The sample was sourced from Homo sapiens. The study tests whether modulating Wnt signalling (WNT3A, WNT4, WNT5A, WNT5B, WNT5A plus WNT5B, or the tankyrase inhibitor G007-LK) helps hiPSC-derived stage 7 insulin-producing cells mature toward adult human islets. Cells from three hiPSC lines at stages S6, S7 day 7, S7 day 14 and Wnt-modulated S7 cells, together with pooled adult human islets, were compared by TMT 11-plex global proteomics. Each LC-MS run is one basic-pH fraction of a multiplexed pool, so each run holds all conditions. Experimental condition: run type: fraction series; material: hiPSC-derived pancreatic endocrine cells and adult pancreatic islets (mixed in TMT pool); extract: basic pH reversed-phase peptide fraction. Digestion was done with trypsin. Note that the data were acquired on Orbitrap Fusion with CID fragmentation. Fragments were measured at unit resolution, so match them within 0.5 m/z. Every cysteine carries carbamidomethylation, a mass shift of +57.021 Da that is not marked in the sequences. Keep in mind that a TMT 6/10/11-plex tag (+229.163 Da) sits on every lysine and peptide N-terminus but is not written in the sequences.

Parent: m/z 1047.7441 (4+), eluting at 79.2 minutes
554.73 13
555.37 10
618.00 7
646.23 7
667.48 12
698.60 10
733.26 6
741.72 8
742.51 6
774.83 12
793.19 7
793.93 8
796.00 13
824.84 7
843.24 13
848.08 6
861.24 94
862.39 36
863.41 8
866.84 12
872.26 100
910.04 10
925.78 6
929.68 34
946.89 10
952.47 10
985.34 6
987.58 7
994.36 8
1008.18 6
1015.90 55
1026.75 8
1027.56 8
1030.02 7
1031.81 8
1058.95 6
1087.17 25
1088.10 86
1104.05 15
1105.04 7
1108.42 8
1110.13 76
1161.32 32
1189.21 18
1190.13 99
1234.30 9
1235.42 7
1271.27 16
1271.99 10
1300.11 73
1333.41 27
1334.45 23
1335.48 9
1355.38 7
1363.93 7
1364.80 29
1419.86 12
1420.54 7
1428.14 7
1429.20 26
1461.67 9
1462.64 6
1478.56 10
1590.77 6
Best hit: QGSGSSQPM(+15.99)EVQEGYGFGSGDDPYSSAEPHVSGVKR, probability 0.98
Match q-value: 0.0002 | Protein match: Transcription intermediary factor 1-beta (TRIM28, Q13263) | Position in protein: 435-470 | Protein's organism: Homo sapiens | Precursor neutral mass: 4186.947 Da
Marked peaks:
| m/z | ion |
|---|---|
| 698.60 | y11++ |
| 872.26 | y14++ |
| 929.68 | y15++ |
| 1015.90 | y17++ |
| 1058.95 | y18++ |
| 1161.32 | y20++ |
| 1271.27 | y22++ |
| 848.08 | y22+++ |
| 1300.11 | y23++ |
| 866.84 | y23+++ |
| 910.04 | y24+++ |
| 1428.14 | y25++ |
| 952.47 | y25+++ |
| 1110.13 | y29+++ |
| 646.23 | b5 |
| 733.26 | b6 |
| 861.24 | b7 |
| 667.48 | b11++ |
| 1461.67 | b12 |
| 1590.77 | b13 |
| 796.00 | b13++ |
| 1355.38 | y24-H2O++ |
| 862.39 | b7 isotope |
| 1462.64 | b12 isotope |